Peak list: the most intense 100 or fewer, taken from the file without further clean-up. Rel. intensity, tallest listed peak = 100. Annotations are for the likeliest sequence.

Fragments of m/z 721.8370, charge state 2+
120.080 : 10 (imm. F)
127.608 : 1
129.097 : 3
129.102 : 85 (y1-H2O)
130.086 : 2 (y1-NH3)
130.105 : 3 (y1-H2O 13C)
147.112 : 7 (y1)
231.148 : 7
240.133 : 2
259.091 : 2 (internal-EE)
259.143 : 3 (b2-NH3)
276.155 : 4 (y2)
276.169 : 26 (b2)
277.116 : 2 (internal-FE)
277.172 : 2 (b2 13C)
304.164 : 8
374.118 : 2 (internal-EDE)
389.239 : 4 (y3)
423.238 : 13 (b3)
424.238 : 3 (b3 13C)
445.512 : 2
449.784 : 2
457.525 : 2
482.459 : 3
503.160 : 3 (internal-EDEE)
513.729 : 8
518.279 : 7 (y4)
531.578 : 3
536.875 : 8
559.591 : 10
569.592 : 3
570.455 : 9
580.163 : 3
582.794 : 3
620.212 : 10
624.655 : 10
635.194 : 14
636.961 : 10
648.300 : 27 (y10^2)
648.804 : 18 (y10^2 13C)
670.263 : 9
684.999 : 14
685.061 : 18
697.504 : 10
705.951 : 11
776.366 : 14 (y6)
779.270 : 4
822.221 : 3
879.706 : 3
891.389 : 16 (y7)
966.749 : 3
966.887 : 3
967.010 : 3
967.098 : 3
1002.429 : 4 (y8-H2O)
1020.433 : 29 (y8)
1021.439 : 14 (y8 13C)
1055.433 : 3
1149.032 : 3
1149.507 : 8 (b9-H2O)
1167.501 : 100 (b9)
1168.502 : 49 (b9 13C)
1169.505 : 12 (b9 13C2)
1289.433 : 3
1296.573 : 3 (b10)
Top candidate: FKFEDEEELEK
Match probability: 99%
Other contenders: none close
Calculated mass: 1441.6613 Da; Error: -1.3 ppm; Intensity explained: 69%; Bond coverage: 9 of 10; From protein: Uncharacterized protein (SS50377_11905, V6LUQ4); Species: Spironucleus salmonicida; Measured neutral mass: 1441.659 Da

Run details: Species sampled: Spironucleus salmonicida. Recorded for this sample: extract: native anti-HA co-immunoprecipitation eluate. Enzymatic digestion was performed using trypsin. The mass spectrometer used for acquisition was Orbitrap Fusion Lumos.